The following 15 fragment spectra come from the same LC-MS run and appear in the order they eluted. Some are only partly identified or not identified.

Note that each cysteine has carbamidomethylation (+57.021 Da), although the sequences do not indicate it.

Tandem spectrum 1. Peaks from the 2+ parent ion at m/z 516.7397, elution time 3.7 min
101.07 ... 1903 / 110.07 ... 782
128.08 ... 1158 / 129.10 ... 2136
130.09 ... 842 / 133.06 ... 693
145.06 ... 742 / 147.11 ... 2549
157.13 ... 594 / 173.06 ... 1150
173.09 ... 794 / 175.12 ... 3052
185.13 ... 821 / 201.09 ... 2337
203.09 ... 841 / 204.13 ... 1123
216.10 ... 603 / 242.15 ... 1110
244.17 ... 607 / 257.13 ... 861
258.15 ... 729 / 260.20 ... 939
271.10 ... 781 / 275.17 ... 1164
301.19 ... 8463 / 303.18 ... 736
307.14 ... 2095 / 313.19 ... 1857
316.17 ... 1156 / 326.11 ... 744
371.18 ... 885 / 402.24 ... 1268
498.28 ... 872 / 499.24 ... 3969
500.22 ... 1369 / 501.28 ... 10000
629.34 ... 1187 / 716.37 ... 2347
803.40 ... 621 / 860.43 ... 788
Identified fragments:
  175.12 y1+
  501.28 y5+
  629.34 y6+
  716.37 y7+
  803.40 y8+
  860.43 y9+
  173.06 b2+
  145.06 a2+
  101.07 imm. Q
Best candidate: GN[+0.9840]GSSQPGTAR - 98%
Molecular formula: C39H65N15O18
Matched intensity: 33%
Residues whose order the peaks leave open: G1-N2, P7-A10

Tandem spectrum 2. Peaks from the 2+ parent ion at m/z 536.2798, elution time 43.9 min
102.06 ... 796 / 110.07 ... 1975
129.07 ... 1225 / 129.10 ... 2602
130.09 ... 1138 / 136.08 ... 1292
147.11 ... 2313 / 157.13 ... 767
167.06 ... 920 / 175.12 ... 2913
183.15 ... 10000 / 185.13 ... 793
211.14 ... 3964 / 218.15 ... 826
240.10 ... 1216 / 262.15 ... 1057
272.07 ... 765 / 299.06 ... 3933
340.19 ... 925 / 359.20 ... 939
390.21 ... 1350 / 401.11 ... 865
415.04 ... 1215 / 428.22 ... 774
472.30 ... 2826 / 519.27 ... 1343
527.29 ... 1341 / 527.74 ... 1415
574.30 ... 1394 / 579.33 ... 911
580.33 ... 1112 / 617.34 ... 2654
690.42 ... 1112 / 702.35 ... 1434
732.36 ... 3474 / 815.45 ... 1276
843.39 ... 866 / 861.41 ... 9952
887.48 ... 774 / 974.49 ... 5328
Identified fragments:
  175.12 y1+
  262.15 y2+
  390.21 y3+
  617.34 y5+
  732.36 y6+
  861.41 y7+
  974.49 y8+
  211.14 b2+
  340.19 b3+
  843.39 y7-H2O+
  183.15 a2+
  102.06 imm. E
Best candidate: PLEDNIQSR - 90%
Molecular formula: C44H74N14O17
Matched intensity: 53%
Residues whose order the peaks leave open: N5-I6

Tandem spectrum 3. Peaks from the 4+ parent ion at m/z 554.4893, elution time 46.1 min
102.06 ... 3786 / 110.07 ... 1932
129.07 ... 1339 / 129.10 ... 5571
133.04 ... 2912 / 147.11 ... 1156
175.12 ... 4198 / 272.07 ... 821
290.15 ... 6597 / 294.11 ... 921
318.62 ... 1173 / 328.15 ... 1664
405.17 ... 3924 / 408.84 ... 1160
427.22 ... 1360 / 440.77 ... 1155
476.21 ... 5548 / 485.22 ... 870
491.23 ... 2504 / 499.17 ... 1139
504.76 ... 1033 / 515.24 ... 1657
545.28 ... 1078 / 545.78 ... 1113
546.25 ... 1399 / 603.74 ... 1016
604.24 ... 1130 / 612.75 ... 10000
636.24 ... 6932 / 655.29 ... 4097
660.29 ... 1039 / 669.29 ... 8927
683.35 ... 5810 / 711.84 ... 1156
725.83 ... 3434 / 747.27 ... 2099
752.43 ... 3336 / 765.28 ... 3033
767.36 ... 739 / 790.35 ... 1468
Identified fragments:
  175.12 y1+
  290.15 y2+
  405.17 y3+
  476.21 y4+
  636.24 y5+
  318.62 y5++
  765.28 y6+
  612.75 b10++
  408.84 b10+++
  669.29 b11++
  725.83 b12++
  790.35 b13++
  747.27 y6-H2O+
  603.74 b10-H2O++
  604.24 b10-NH3++
  660.29 b11-H2O++
  102.06 imm. E
  110.07 imm. H
  133.04 imm. C(cam)
Best candidate: KVHTECCHGDLLECADDR - 90%
Molecular formula: C87H139N29O33S3
Matched intensity: 64%
Residues whose order the peaks leave open: K1-D10

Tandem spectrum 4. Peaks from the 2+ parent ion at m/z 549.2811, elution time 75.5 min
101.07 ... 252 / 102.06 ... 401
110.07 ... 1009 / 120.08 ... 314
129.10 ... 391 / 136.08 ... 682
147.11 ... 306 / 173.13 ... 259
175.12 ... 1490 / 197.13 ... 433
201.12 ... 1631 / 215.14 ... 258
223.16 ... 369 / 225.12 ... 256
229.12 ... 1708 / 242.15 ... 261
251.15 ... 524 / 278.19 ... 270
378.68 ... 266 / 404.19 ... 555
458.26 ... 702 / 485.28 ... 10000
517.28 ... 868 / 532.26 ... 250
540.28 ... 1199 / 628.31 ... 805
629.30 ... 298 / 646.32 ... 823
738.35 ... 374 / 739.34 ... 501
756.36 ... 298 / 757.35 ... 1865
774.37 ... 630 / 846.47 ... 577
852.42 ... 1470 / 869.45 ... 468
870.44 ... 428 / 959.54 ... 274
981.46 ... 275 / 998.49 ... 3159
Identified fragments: -
Best candidate: unidentified

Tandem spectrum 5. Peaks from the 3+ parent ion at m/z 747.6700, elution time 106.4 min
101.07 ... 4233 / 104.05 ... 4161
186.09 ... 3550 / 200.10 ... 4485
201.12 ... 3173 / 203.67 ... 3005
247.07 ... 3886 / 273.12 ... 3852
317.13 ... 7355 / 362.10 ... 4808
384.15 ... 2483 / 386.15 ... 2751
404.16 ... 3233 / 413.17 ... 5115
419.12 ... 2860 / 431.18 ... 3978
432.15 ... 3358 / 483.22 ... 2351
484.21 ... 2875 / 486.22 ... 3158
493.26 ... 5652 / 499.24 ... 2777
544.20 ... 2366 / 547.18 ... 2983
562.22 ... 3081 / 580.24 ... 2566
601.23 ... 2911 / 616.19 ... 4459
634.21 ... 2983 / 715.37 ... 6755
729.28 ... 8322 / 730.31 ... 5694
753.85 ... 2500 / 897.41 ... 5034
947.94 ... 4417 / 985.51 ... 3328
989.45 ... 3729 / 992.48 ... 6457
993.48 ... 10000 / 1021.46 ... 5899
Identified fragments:
  985.51 y8+
  493.26 y8++
  753.85 y12++
  897.41 y15++
  947.94 y16++
  1021.46 y17++
  200.10 b2+
  989.45 y17-CH4SO++
  101.07 imm. Q
  104.05 imm. M
Best candidate: AQM[+15.9949]TGTEFMQDPDEEALRR - 90%
Molecular formula: C91H145N27O35S2
Matched intensity: 26%
Residues whose order the peaks leave open: A1-Q2, G5-E7, F8-D11, P12-R19

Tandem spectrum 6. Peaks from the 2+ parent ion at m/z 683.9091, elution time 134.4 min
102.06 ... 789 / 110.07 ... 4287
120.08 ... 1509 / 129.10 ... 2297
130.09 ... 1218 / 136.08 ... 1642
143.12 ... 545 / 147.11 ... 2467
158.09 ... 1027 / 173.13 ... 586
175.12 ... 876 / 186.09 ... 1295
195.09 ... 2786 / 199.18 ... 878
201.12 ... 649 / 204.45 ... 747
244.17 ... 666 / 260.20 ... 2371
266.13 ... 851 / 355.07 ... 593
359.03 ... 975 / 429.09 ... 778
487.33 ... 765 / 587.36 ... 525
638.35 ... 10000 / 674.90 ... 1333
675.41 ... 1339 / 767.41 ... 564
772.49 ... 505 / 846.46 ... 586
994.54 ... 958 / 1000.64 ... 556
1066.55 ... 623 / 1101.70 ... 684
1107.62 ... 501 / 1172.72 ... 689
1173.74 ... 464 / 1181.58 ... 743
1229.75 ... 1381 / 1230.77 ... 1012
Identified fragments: -
Best candidate: no peptide assigned

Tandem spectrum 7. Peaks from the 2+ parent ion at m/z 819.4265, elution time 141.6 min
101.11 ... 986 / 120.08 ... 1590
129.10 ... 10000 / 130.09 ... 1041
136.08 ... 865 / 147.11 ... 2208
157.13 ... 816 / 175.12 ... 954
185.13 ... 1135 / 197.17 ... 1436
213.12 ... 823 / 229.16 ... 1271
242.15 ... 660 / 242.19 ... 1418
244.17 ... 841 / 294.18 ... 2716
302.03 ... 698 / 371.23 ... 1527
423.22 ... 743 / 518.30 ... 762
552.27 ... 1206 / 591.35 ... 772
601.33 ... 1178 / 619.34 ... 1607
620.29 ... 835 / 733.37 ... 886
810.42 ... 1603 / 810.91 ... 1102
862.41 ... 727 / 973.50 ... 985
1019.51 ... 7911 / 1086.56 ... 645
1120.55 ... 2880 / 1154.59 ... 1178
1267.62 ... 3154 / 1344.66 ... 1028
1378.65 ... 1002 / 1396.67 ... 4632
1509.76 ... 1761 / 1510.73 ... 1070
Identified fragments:
  147.11 y1+
  294.18 y2+
  423.22 y3+
  552.27 y4+
  1019.51 y8+
  1120.55 y9+
  1267.62 y10+
  1396.67 y11+
  1509.76 y12+
  242.19 b2+
  371.23 b3+
  518.30 b4+
  619.34 b5+
  973.50 b8+
  1344.66 b11+
  129.10 y1-H2O+
  130.09 y1-NH3+
  1378.65 y11-H2O+
  601.33 b5-H2O+
  101.11 a1+
  591.35 a5+
  810.42 precursor-H2O++
  810.91 precursor-NH3++
  242.15 int QI
  120.08 imm. F
Best candidate: KIEFTPEQIEEFK - 99%
Molecular formula: C76H116N16O24
Matched intensity: 79%
Residues whose order the peaks leave open: P6-Q8

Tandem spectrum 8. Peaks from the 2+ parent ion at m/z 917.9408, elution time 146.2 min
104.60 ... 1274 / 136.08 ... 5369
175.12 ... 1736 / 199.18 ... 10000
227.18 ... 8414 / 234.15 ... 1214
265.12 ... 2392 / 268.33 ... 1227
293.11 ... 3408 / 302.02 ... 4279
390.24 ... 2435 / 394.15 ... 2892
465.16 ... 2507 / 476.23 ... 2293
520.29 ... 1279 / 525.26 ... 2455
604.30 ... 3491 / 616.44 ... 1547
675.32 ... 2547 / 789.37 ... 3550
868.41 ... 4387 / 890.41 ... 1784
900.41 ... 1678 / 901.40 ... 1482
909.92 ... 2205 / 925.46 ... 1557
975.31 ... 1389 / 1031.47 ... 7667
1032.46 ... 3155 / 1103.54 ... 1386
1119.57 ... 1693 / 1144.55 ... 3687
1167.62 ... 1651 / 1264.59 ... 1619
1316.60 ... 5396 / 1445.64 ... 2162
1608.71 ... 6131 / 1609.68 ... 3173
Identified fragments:
  476.23 y4+
  604.30 y5+
  868.41 y7+
  1031.47 y8+
  1144.55 y9+
  1316.60 y11+
  1445.64 y12+
  1608.71 y13+
  227.18 b2+
  390.24 b3+
  199.18 a2+
  265.12 int YT
  293.11 int YE
  465.16 int YEGD
  136.08 imm. Y
Best candidate: IIYEGDIYTYQDVDK - 99%
Molecular formula: C84H123N17O29
Matched intensity: 60%
Residues whose order the peaks leave open: G5-D6, T9-Y10, D12-K15

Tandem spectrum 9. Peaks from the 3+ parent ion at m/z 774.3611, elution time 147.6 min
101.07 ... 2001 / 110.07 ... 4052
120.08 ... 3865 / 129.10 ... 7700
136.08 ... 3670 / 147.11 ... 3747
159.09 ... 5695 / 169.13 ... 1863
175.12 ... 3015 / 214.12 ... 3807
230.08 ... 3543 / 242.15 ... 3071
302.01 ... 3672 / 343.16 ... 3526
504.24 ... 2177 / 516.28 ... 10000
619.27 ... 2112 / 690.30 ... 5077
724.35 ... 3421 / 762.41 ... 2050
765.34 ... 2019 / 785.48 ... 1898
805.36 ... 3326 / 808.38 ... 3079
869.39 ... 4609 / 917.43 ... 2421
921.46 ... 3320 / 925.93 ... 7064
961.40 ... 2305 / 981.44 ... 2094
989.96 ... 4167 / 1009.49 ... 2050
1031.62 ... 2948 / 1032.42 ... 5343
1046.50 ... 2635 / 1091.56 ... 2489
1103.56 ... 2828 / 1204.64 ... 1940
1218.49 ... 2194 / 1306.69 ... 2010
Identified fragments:
  175.12 y1+
  504.24 y4+
  619.27 y5+
  690.30 y6+
  917.43 y8+
  805.36 y14++
  869.39 y15++
  925.93 y16++
  989.96 y17++
  1046.50 y18++
  230.08 b2+
  343.16 b3+
  981.44 y17-NH3++
  101.07 imm. Q
Best candidate: NDLQLQVQAEQDNLADAEER + a sodium ion in place of a proton (+21.982 Da) (site open) - 90%

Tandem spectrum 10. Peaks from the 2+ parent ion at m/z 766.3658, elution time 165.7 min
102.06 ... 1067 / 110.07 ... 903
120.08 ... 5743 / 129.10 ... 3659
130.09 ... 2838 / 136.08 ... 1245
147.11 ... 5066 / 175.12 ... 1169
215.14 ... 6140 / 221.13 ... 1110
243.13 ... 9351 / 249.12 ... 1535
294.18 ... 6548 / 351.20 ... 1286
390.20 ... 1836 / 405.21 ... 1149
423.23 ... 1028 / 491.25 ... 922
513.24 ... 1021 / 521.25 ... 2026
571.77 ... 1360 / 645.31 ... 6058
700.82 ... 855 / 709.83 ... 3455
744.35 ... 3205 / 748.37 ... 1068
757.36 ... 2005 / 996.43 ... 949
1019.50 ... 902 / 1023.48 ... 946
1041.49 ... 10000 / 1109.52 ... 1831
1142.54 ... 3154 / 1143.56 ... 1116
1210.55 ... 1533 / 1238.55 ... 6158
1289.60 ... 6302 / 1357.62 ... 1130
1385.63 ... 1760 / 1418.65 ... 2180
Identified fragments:
  147.11 y1+
  294.18 y2+
  423.23 y3+
  1041.49 y8+
  521.25 y8++
  1142.54 y9+
  571.77 y9++
  1289.60 y10+
  645.31 y10++
  1418.65 y11+
  709.83 y11++
  243.13 b2+
  390.20 b3+
  491.25 b4+
  1109.52 b9+
  1238.55 b10+
  1385.63 b11+
  129.10 y1-H2O+
  130.09 y1-NH3+
  405.21 y3-H2O+
  1023.48 y8-H2O+
  700.82 y11-H2O++
  215.14 a2+
  757.36 precursor-H2O++
  221.13 int FT-CO
  249.12 int FT
  102.06 imm. E
  120.08 imm. F
Best candidate: IEFTPEQIEEFK with a sodium ion in place of a proton (+21.982 Da) (unlocalised) - 90%

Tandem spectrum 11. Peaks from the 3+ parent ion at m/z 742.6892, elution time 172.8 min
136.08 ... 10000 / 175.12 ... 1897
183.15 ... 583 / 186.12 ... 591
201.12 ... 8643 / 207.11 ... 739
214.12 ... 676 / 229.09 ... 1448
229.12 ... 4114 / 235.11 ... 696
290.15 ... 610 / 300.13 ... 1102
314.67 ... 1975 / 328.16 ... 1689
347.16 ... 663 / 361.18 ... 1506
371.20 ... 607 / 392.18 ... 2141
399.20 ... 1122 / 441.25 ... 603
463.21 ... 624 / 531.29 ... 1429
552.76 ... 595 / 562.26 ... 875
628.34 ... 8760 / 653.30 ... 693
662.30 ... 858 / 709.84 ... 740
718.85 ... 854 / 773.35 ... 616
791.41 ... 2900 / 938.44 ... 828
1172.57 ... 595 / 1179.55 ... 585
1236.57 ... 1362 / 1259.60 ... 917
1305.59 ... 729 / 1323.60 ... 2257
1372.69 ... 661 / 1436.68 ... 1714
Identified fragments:
  175.12 y1+
  290.15 y2+
  361.18 y3+
  531.29 y5+
  628.34 y6+
  314.67 y6++
  791.41 y7+
  938.44 y8+
  1179.55 y11+
  1236.57 y12+
  1323.60 y13+
  662.30 y13++
  1436.68 y14+
  718.85 y14++
  229.12 b2+
  392.18 b3+
  552.76 y10-H2O++
  1172.57 y12-CH4SO+
  1259.60 y13-CH4SO+
  1305.59 y13-H2O+
  653.30 y13-H2O++
  1372.69 y14-CH4SO+
  709.84 y14-H2O++
  773.35 b7-NH3+
  201.12 a2+
  186.12 int NV-CO
  207.11 int YA-CO
  214.12 int NV
  229.09 int NN
  235.11 int YA
  300.13 int ANN
  328.16 int NNV
  399.20 int ANNV
  136.08 imm. Y
Best candidate: DLYANNVLSGGT[-18.0106]TM[+15.9949]YPGIADR - 45%; alternatively DLYANNVLSGGTT[-18.0106]M[+15.9949]YPGIADR - 40%

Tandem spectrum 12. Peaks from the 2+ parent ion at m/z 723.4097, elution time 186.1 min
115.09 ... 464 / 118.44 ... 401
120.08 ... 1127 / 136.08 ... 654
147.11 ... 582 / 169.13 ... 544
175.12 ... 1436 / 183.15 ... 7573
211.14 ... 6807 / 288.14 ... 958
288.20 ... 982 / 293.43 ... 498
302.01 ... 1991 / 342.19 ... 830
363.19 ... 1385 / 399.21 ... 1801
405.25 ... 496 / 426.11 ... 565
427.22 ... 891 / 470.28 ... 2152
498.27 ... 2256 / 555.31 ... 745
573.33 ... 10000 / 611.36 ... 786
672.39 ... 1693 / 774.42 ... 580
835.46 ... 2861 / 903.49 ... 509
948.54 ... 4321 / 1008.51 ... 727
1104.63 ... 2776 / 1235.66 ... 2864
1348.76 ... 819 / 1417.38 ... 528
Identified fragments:
  147.11 y1+
  363.19 y3+
  573.33 y5+
  672.39 y6+
  835.46 y7+
  948.54 y8+
  1104.63 y10+
  1235.66 y11+
  1348.76 y12+
  211.14 b2+
  342.19 b3+
  399.21 b4+
  498.27 b5+
  611.36 b6+
  774.42 b7+
  555.31 y5-H2O+
  183.15 a2+
  288.14 int MGV
  427.22 int PLTD
  136.08 imm. Y
Best candidate: PLMGVIYVPLTDK - 99%
Molecular formula: C68H112N14O18S
Matched intensity: 80%
Residues whose order the peaks leave open: P9-L10, T11-D12

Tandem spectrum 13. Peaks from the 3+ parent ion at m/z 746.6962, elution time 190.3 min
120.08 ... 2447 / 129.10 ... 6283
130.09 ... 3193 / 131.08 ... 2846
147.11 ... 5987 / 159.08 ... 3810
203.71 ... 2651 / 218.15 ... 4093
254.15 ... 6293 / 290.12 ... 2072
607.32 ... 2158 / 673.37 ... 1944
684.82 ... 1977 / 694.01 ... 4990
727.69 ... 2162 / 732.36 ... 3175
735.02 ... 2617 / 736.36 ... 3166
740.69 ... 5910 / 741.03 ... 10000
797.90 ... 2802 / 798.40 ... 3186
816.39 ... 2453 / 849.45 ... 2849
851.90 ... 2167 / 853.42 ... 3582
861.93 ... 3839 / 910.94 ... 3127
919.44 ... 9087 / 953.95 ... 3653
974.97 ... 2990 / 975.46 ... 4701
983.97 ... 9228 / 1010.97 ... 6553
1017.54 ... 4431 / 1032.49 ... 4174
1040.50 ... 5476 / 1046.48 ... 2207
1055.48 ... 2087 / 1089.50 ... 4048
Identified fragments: -
Best candidate: unidentified

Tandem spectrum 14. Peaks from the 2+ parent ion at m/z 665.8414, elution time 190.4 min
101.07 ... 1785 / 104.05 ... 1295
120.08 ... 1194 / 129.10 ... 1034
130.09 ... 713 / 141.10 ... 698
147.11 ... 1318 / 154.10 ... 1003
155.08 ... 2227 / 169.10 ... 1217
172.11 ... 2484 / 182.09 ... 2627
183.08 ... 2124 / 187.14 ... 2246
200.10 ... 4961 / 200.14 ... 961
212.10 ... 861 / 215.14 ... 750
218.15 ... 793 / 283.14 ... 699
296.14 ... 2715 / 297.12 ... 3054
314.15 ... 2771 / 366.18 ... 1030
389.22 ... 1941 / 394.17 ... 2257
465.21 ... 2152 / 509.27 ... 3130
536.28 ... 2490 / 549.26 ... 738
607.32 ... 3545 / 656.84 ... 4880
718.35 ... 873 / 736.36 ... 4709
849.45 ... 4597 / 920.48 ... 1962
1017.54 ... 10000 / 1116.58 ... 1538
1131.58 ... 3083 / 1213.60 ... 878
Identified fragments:
  147.11 y1+
  218.15 y2+
  389.22 y4+
  536.28 y5+
  607.32 y6+
  736.36 y7+
  849.45 y8+
  920.48 y9+
  1017.54 y10+
  509.27 y10++
  1131.58 y11+
  200.10 b2+
  314.15 b3+
  129.10 y1-H2O+
  130.09 y1-NH3+
  718.35 y7-H2O+
  182.09 b2-H2O+
  183.08 b2-NH3+
  296.14 b3-H2O+
  297.12 b3-NH3+
  394.17 b4-NH3+
  465.21 b5-NH3+
  101.07 a1+
  172.11 a2+
  656.84 precursor-H2O++
  141.10 int PA-CO
  169.10 int PA
  212.10 int NP
  283.14 int ANP
  120.08 imm. F
Best candidate: QANPALEAFGNAK - 99%
Molecular formula: C58H91N17O19
Matched intensity: 86%
Residues whose order the peaks leave open: Q1-A2, G10-N11

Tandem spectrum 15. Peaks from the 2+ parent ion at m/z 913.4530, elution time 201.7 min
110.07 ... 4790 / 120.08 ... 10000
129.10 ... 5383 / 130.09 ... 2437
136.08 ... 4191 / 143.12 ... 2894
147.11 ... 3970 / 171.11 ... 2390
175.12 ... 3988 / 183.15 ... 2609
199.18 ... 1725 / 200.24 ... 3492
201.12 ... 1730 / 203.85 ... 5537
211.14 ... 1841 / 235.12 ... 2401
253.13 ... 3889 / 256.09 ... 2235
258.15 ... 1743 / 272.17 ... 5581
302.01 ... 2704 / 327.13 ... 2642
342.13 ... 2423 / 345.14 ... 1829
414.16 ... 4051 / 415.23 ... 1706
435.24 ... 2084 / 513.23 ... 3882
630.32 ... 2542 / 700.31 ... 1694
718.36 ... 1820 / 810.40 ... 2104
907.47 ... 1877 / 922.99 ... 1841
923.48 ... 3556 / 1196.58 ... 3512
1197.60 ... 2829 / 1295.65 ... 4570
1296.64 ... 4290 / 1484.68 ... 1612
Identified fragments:
  175.12 y1+
  272.17 y2+
  435.24 y3+
  810.40 y6+
  923.48 y7+
  1196.58 y9+
  1295.65 y10+
  345.14 b4+
  630.32 b7+
  256.09 b3-H2O+
  327.13 b4-H2O+
  414.16 b5-H2O+
  513.23 b6-H2O+
  258.15 int ASV
  120.08 imm. F
  136.08 imm. Y
Best candidate: S[+27.9949]GTASVVCLLNNFYPR - 35%; alternatively [+27.9949]-SGTASVVCLLNNFYPR - 30%; alternatively SGT[+27.9949]ASVVCLLNNFYPR - 20%

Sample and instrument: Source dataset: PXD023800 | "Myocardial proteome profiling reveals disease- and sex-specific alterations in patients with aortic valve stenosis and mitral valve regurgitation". The sample comes from Homo sapiens. Left ventricular myocardial biopsies from patients with aortic valve stenosis, mitral valve regurgitation and healthy donor hearts were profiled by label-free proteomics to find disease- and sex-specific protein changes. Individual samples were measured on an Orbitrap Fusion, and a pooled reference peptide mix from all groups was measured on a Q Exactive HF-X. The sample: run type: pooled QC; method: Q Exactive HF-X, label-free data-dependent acquisition, unfractionated. Proteins were proteolysed with trypsin. Precursors were fragmented using HCD.